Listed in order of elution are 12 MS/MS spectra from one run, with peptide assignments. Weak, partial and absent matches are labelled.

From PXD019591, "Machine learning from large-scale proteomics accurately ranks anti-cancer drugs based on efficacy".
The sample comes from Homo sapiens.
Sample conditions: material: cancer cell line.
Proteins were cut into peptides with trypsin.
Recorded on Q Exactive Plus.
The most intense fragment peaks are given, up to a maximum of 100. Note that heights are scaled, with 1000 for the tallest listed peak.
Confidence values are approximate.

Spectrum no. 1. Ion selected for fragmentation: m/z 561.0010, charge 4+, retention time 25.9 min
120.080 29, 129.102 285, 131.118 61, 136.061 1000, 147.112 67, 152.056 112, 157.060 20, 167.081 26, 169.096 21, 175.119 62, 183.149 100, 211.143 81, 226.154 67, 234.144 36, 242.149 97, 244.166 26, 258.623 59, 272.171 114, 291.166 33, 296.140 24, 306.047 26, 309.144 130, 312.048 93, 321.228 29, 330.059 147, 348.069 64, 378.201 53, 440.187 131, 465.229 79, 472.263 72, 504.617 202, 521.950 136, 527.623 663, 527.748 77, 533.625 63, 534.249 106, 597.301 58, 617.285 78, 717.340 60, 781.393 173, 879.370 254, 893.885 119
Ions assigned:
147.112 y1 +K
234.144 y2 +S
291.166 y3 +G
378.201 y4 +S
465.229 y5 +S
226.154 b2 +KP
597.301 b11(2+)
129.102 y1-H2O
534.249 y6-H3PO4
321.228 b3-H2O
717.340 b13-H2O(2+)
120.080 imm F
Putative peptide: KPLTTSGFHHSEEGTS[+79.9663]SSGSK
Confidence in the match: less likely, 35%
Other candidates: KPLTTSGFHHS[+79.9663]EEGTSSSGSK (less likely, 20%); KPLTTS[+79.9663]GFHHSEEGTSSSGSK (less likely, 10%); KPLT[+79.9663]TSGFHHSEEGTSSSGSK (less likely, 5%)
Localization is not certain.

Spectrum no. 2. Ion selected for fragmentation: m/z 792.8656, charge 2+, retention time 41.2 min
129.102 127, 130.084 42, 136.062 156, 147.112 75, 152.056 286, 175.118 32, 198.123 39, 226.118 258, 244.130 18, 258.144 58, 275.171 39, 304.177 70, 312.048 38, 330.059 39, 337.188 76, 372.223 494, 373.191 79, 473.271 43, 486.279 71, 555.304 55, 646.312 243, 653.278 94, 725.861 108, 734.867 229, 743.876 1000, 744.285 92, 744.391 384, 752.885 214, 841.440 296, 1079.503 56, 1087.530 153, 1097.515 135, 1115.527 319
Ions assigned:
147.112 y1 +K
275.171 y2 +Q
372.223 y3 +P
473.271 y4 +T
744.391 y7 +PSS
841.440 y8 +P
304.177 b2 +RF
744.285 b5 +S[+79.9663]LC[+57.0215]
129.102 y1-H2O
130.084 y1-NH3
258.144 y2-NH3
486.279 b4-H3PO4
646.312 b5-H3PO4
1115.527 b10-H3PO4
743.876 p-H3PO4(2+)
198.123 PQ-CO internal
226.118 PQ internal
Putative peptide: RFS[+79.9663]LC[+57.0215]PPSSTPQK
Confidence in the match: almost certain, 99%
Intensity explained: 67% | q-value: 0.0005 | Protein's organism: Homo sapiens | Residues whose order the peaks leave open: R1-F2, S3-C5, P7-S9

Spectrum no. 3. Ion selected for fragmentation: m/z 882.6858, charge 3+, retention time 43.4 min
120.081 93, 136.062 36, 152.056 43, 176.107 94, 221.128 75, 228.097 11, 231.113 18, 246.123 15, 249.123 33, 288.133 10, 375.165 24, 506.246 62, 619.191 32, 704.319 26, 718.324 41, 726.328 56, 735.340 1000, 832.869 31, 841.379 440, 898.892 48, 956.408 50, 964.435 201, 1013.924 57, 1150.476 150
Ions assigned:
704.319 y6
964.435 y8 +PY
735.340 y12(2+)
841.379 y14(2+) +PD
898.892 y15(2+) +D
956.408 y16(2+) +D
1013.924 y17(2+) +D
249.123 b2 +FT
726.328 y12-H2O(2+)
832.869 y14-NH3(2+)
1150.476 y20-H3PO4(2+)
231.113 b2-H2O
288.133 b3-H2O
375.165 b4-H3PO4
221.128 a2
506.246 DPHR internal
718.324 PDPHRD internal
120.081 imm F
Putative peptide: FTGS[+79.9663]FDDDPDPHRDPYGEEVDR
Confidence in the match: highly likely, 90%
Intensity explained: 91% | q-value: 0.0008 | Protein's organism: Homo sapiens | Residues whose order the peaks leave open: F1-T2, G3-F5, P9-D10, P11-D14, P15-Y16, G17-R22

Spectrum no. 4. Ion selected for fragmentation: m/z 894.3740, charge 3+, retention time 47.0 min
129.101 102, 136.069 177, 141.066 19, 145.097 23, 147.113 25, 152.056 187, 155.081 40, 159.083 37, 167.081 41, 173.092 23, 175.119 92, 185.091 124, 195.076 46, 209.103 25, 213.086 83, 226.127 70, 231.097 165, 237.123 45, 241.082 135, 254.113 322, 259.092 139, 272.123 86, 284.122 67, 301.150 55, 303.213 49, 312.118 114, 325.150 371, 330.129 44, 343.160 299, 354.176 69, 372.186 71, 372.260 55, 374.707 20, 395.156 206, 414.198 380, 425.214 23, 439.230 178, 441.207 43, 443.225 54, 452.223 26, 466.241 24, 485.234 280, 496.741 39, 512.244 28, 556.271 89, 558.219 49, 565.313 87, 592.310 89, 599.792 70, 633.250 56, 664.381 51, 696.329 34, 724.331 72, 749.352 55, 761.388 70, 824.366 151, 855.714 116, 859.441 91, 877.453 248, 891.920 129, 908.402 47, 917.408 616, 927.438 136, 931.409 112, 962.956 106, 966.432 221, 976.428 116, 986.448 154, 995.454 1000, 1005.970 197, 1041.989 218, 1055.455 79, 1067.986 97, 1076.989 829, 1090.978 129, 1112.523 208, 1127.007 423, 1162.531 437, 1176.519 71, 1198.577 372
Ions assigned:
147.113 y1 +K
592.310 y6
374.707 y7(2+) +R
877.453 y8 +E
439.230 y8(2+)
496.741 y9(2+) +D
259.092 b2 +EE
330.129 b3 +A
129.101 y1-H2O
859.441 y8-H2O
724.331 y13-H3PO4(2+)
824.366 y15-H3PO4(2+)
917.408 y16-H3PO4(2+)
995.454 y18-H3PO4(2+)
1076.989 y19-H3PO4(2+)
241.082 b2-H2O
312.118 b3-H2O
633.250 b6-H2O
231.097 a2
Putative peptide: EEATYGVWAERDS[+79.9663]DDERPSFGGK
Confidence in the match: almost certain, 99%
Intensity explained: 36% | Protein's organism: Homo sapiens | Residues whose order the peaks leave open: T4-D14, P18-G22

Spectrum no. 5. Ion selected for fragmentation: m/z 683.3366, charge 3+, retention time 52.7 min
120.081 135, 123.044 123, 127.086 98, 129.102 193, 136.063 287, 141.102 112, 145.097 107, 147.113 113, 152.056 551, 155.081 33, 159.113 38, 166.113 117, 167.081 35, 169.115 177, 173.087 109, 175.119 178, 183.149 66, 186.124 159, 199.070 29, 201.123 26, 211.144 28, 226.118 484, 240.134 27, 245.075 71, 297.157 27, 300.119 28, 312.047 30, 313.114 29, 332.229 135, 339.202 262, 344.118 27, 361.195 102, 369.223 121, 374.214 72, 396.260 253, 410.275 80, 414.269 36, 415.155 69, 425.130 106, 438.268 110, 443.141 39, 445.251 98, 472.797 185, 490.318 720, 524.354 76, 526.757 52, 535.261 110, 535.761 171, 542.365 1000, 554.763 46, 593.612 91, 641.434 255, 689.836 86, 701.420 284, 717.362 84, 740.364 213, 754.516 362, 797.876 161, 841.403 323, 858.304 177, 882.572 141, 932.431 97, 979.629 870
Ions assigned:
147.113 y1 +K
332.229 y3 +GK
542.365 y5 +PI
641.434 y6 +V
754.516 y7 +L
882.572 y8 +Q
979.629 y9 +P
490.318 y9(2+)
129.102 y1-H2O
155.081 b2-H2O
858.304 b8-H3PO4
145.097 a2
339.202 IPQ internal
396.260 PIGK internal
438.268 PQLV internal
Putative peptide: ATNES[+79.9663]EDEIPQLVPIGKK
Confidence in the match: more likely than not, 70%
Other candidates: AT[+79.9663]NESEDEIPQLVPIGKK (less likely, 20%)
Localization is not certain.
Protein's organism: Homo sapiens

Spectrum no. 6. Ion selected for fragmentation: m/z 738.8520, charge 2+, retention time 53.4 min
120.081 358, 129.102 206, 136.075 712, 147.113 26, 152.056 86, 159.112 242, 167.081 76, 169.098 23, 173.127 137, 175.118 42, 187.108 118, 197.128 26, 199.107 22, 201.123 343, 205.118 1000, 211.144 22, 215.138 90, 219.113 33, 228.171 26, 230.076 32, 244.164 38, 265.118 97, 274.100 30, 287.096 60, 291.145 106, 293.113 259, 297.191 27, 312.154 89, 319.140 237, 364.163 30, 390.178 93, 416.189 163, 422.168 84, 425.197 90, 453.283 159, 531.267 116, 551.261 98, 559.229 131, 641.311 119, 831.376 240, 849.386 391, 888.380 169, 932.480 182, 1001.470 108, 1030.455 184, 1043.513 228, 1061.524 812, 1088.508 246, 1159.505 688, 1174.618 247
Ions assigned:
205.118 y2 +SV
228.171 b2 +KV
551.261 b5 +S[+79.9663]GV
1030.455 b10
1159.505 b11 +E
187.108 y2-H2O
211.144 b2-NH3
297.191 b3-H3PO4
453.283 b5-H3PO4
849.386 b9-H2O
425.197 b9-H2O(2+)
932.480 b10-H3PO4
1061.524 b11-H3PO4
531.267 b11-H3PO4(2+)
1174.618 b12-H3PO4
173.127 IS-CO internal
201.123 IS internal
265.118 TY internal
293.113 YE internal
136.075 imm Y
Putative peptide: KVS[+79.9663]GVGGTTYEISV
Confidence in the match: highly likely, 90%
Intensity explained: 62% | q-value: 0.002 | Residues whose order the peaks leave open: K1-V2, S3-V5, G6-Y10, S13-V14

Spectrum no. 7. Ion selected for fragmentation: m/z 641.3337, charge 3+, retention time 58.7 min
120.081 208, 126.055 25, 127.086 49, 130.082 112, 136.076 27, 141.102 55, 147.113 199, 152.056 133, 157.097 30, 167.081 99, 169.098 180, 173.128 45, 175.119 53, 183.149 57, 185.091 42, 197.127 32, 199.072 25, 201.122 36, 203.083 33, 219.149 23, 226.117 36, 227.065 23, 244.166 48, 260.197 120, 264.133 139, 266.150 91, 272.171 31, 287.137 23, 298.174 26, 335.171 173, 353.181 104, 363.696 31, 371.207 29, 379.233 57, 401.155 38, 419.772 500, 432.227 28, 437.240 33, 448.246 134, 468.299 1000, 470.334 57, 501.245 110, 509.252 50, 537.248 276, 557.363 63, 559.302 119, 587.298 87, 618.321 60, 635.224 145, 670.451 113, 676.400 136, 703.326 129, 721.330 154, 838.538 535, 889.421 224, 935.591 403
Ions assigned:
147.113 y1 +K
260.197 y2 +I
470.334 y4 +PI
557.363 y5 +S
670.451 y6 +I
838.538 y8 +PA
419.772 y8(2+)
935.591 y9 +P
468.299 y9(2+)
203.083 b2 +MA
635.224 b6
537.248 b6-H3PO4
721.330 b8-H3PO4
889.421 b10-H3PO4
141.102 PA-CO internal
157.097 PS-CO internal
167.081 PS-H2O internal
169.098 PA internal
173.128 IS-CO internal
185.091 PS internal
201.122 IS internal
266.150 PPA internal
298.174 ISP internal
353.181 PAPS internal
379.233 PPAI internal
Putative peptide: MAS[+79.9663]PPAPSPAPPAISPIIK
Confidence in the match: highly likely, 95%
Other candidates: MASPPAPS[+79.9663]PAPPAISPIIK (less likely, 5%)
Localization is not certain.
Intensity explained: 68% | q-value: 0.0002 | Protein's organism: Homo sapiens | Residues whose order the peaks leave open: M1-A2, S3-A6, P7-A10, P12-A13, P16-I17

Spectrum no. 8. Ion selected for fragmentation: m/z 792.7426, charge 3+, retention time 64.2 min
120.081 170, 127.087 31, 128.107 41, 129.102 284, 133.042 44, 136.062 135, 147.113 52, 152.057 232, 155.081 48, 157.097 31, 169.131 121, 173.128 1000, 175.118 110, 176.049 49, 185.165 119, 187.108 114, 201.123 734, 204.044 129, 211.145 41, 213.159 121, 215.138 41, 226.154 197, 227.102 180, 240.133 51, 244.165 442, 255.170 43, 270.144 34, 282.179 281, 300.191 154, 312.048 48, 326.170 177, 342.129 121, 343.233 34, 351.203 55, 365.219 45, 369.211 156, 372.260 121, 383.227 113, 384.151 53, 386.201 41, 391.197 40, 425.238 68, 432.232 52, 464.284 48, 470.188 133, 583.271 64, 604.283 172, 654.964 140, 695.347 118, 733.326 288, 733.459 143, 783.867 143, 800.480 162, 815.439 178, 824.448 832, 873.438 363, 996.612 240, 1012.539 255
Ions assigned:
147.113 y1 +K
244.165 y2 +P
372.260 y3 +K
800.480 y7
996.612 y9 +PV
873.438 y15(2+)
201.123 b2 +SI
300.191 b3 +V
129.102 y1-H2O
226.154 y2-H2O
824.448 y15-H3PO4(2+)
282.179 b3-H2O
369.211 b4-H2O
173.128 a2
185.165 IV-CO internal
187.108 VS internal
213.159 IV internal
227.102 PE internal
342.129 PED internal
470.188 PEDQ internal
583.271 PEDQI internal
Putative peptide: SIVSLMPEDQIS[+79.9663]PVSEVLKPK
Confidence in the match: highly likely, 90%
Intensity explained: 62% | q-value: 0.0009 | Protein's organism: Homo sapiens | Residues whose order the peaks leave open: S1-I2, S4-M6, P7-S12, P13-V14, S15-L18

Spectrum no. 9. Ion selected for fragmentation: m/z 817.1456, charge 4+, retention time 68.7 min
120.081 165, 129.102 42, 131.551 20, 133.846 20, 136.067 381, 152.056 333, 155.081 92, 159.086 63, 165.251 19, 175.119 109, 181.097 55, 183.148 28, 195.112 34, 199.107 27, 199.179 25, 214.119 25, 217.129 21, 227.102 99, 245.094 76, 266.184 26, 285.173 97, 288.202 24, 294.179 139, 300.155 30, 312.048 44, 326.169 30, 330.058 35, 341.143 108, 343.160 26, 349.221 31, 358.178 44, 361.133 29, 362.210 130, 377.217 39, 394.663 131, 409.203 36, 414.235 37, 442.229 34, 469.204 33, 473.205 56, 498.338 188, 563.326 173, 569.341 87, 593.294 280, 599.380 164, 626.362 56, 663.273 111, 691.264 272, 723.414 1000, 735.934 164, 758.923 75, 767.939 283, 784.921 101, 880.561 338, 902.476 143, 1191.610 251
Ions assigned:
175.119 y1 +R
569.341 y5
285.173 y5(2+)
626.362 y6 +G
723.414 y7 +P
362.210 y7(2+)
1191.610 y12
691.264 b6
593.294 b6-H3PO4
663.273 a6
294.179 PPV internal
341.143 PEN internal
358.178 PPY internal
469.204 PENGA internal
120.081 imm F
Putative peptide: SET[+79.9663]PPVPPPPPYLASYPGFPENGAPGPPISR
Confidence in the match: less likely, 35%
Other candidates: S[+79.9663]ETPPVPPPPPYLASYPGFPENGAPGPPISR (less likely, 20%)
Localization is not certain.

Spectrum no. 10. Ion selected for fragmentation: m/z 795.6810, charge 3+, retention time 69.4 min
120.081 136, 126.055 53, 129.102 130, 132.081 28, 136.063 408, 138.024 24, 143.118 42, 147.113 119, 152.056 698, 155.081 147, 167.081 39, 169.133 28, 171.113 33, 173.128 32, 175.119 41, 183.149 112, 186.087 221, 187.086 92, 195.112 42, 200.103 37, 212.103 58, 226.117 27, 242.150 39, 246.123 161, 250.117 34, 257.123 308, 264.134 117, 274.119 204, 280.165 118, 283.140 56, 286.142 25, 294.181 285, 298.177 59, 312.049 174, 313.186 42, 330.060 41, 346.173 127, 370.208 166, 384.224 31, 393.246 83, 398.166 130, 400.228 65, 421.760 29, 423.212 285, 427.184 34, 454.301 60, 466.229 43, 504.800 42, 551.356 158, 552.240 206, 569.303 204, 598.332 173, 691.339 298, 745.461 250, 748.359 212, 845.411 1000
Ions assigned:
147.113 y1 +K
294.181 y2 +F
466.229 y4 +GD
691.339 y7 +PGA
346.173 y7(2+)
748.359 y8 +G
845.411 y9 +P
423.212 y9(2+)
274.119 b2 +SW
129.102 y1-H2O
246.123 a2
186.087 GAG internal
212.103 GPG internal
226.117 PGA internal
283.140 GPGA internal
286.142 GLD internal
398.166 PGAGD internal
120.081 imm F
Putative peptide: SWPLS[+79.9663]ISDSDSGLDPGPGAGDFK
Confidence in the match: less likely, 30%
Other candidates: SWPLSISDSDS[+79.9663]GLDPGPGAGDFK (less likely, 20%); SWPLSIS[+79.9663]DSDSGLDPGPGAGDFK (less likely, 20%); SWPLSISDS[+79.9663]DSGLDPGPGAGDFK (less likely, 15%)
Localization is not certain.
Protein's organism: Homo sapiens

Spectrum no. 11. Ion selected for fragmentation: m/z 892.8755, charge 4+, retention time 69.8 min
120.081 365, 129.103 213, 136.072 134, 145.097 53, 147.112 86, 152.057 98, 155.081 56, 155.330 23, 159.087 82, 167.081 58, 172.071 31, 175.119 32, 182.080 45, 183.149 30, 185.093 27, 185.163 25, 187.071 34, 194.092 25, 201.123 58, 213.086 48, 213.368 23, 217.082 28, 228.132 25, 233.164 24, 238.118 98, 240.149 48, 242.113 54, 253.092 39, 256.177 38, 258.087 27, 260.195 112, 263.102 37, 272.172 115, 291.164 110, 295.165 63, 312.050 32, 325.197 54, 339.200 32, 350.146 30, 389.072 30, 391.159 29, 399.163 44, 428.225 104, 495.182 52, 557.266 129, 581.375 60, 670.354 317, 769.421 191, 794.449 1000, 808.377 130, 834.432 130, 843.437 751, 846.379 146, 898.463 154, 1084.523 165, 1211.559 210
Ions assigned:
147.112 y1 +K
291.164 y3 +SG
428.225 y4 +H
557.266 y5 +E
670.354 y6 +L
769.421 y7 +V
898.463 y8 +E
1084.523 y10 +DA
1211.559 y21(2+)
129.103 y1-H2O
155.081 b2-H3PO4
242.113 b3-H3PO4
399.163 PDW internal
120.081 imm F
Putative peptide: AT[+79.9663]SSSNPSS[+79.9663]PAPDWYKDFVTDADAEVLEHSGK
Confidence in the match: less likely, 20%
Other candidates: ATSSS[+79.9663]NPSS[+79.9663]PAPDWYKDFVTDADAEVLEHSGK (less likely, 10%); ATS[+79.9663]SSNPSS[+79.9663]PAPDWYKDFVTDADAEVLEHSGK (less likely, 10%); ATSSSNPS[+79.9663]S[+79.9663]PAPDWYKDFVTDADAEVLEHSGK (less likely, 10%)
Localization is not certain.

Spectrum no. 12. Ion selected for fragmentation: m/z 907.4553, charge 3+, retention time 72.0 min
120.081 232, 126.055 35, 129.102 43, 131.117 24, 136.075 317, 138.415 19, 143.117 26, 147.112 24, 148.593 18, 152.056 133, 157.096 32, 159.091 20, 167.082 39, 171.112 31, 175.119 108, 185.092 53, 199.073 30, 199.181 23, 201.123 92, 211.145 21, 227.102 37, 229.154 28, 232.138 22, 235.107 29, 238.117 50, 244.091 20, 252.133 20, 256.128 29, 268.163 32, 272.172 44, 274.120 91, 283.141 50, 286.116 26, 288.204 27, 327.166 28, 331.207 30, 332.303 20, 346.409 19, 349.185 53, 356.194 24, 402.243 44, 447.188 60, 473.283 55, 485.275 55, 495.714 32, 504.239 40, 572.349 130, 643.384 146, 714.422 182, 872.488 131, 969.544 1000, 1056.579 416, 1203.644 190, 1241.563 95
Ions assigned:
175.119 y1 +R
232.138 y2 +G
331.207 y3 +V
402.243 y4 +A
473.283 y5 +A
572.349 y6 +V
643.384 y7 +A
714.422 y8 +A
872.488 y10 +SA
969.544 y11 +P
485.275 y11(2+)
1056.579 y12 +S
1203.644 y13 +F
235.107 b2 +FS
1241.563 b12
504.239 b5-H3PO4
129.102 VG-CO internal
143.117 GL-CO internal
157.096 VG internal
167.082 SP-H2O internal
171.112 GL internal
185.092 SP internal
201.123 SL internal
238.117 PSA-H2O internal
252.133 PPG internal
256.128 PSA internal
268.163 PGL internal
327.166 PSAA internal
349.185 PPPG internal
120.081 imm F
136.075 imm Y
Putative peptide: FSSLS[+79.9663]PPPPPPGLYFSPSAAAVAAVGR
Confidence in the match: more likely than not, 75%
Other candidates: FSS[+79.9663]LSPPPPPPGLYFSPSAAAVAAVGR (less likely, 20%)
Localization is not certain.
Protein's organism: Homo sapiens